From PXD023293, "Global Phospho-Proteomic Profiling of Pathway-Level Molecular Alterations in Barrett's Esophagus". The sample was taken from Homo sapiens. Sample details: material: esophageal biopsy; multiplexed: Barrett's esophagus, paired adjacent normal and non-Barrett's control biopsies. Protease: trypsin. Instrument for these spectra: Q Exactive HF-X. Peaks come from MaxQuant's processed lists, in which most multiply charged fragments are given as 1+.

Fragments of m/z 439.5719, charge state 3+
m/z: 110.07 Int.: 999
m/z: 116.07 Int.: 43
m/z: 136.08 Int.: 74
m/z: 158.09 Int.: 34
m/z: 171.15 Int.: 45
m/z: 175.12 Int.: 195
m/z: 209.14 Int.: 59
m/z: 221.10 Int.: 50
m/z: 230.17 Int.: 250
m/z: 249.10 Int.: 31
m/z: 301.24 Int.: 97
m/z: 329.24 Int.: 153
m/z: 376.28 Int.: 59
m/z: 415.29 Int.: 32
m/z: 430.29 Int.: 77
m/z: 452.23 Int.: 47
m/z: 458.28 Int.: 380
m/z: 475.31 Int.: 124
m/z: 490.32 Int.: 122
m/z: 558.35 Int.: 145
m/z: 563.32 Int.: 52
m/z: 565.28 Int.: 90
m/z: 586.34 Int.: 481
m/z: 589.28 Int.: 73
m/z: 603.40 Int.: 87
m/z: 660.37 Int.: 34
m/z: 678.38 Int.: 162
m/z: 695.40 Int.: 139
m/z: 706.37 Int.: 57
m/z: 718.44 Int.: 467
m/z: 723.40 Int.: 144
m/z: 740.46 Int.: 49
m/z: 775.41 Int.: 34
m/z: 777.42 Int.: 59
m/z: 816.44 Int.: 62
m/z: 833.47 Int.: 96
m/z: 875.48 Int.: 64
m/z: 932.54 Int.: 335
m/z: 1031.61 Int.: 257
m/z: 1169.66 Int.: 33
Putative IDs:
#1 [Acetyl]-TTSASSHLNK[TMT6plex] [highly likely]
Modifications: acetylation on the N-terminus and a TMT 6/10/11-plex tag on K10
Calculated mass: 1315.6935 Da
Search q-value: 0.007
Protein match: Glutamine synthetase (GLUL, P15104)
Taxon: Homo sapiens
Precursor neutral mass: 1315.694 Da
Order not shown by the fragments: T1-S6
What each peak is:
m/z: 110.07 Int.: 999 [Imm-H]
m/z: 116.07 Int.: 43 [a1]
m/z: 136.08 Int.: 74 [unassigned]
m/z: 158.09 Int.: 34 [unassigned]
m/z: 171.15 Int.: 45 [unassigned]
m/z: 175.12 Int.: 195 [unassigned]
m/z: 209.14 Int.: 59 [unassigned]
m/z: 221.10 Int.: 50 [unassigned]
m/z: 230.17 Int.: 250 [cleaved tag]
m/z: 249.10 Int.: 31 [unassigned]
m/z: 301.24 Int.: 97 [unassigned]
m/z: 329.24 Int.: 153 [unassigned]
m/z: 376.28 Int.: 59 [y1]
m/z: 415.29 Int.: 32 [unassigned]
m/z: 430.29 Int.: 77 [unassigned]
m/z: 452.23 Int.: 47 [internal-SHLN]
m/z: 458.28 Int.: 380 [unassigned]
m/z: 475.31 Int.: 124 [unassigned]
m/z: 490.32 Int.: 122 [y2]
m/z: 558.35 Int.: 145 [unassigned]
m/z: 563.32 Int.: 52 [unassigned]
m/z: 565.28 Int.: 90 [unassigned]
m/z: 586.34 Int.: 481 [unassigned]
m/z: 589.28 Int.: 73 [unassigned]
m/z: 603.40 Int.: 87 [y3]
m/z: 660.37 Int.: 34 [unassigned]
m/z: 678.38 Int.: 162 [unassigned]
m/z: 695.40 Int.: 139 [unassigned]
m/z: 706.37 Int.: 57 [unassigned]
m/z: 718.44 Int.: 467 [unassigned]
m/z: 723.40 Int.: 144 [unassigned]
m/z: 740.46 Int.: 49 [y4]
m/z: 775.41 Int.: 34 [unassigned]
m/z: 777.42 Int.: 59 [unassigned]
m/z: 816.44 Int.: 62 [unassigned]
m/z: 833.47 Int.: 96 [unassigned]
m/z: 875.48 Int.: 64 [unassigned]
m/z: 932.54 Int.: 335 [unassigned]
m/z: 1031.61 Int.: 257 [unassigned]
m/z: 1169.66 Int.: 33 [unassigned]